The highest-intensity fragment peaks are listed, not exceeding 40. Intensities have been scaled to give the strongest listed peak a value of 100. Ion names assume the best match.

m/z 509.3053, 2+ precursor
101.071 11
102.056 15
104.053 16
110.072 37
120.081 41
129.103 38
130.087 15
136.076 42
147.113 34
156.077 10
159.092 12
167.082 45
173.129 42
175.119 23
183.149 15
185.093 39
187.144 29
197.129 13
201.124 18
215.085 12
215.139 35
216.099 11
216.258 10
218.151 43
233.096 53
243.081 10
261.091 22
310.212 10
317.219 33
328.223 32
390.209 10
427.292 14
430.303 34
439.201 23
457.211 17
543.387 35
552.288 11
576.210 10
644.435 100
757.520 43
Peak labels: 644.44 y6; 233.10 a2; 218.15 y2; 757.52 y7; 129.10 y1-H2O; 215.14 internal-IT; 543.39 y5; 147.11 y1; 430.30 y4; 317.22 y3; 328.22 internal-ITL; 187.14 internal-IT-CO; 261.09 b2; 201.12 y2-NH3; 457.21 b4-H2O; 104.05 immonium M; 130.09 y1-NH3; 102.06 a1; 427.29 internal-TLLV; 197.13 internal-IT-H2O; 310.21 internal-ITL-H2O; 243.08 b2-H2O
Candidate: EMITLLVAK
Conf.: confident
Formula: C46H84N10O13S; Mass error: +2.0 ppm; Cleavages seen: 7 of 8; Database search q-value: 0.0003; Protein: Calcium-dependent secretion activator 1 (CADPS, Q9ULU8); Taxon: Homo sapiens; Neutral mass: 1016.596 Da

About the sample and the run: Sample origin: Homo sapiens. Sample conditions: material: brain tissue; clinical group: idiopathic Parkinson's disease. Digestion enzyme: trypsin. Acquired on Q Exactive HF with HCD.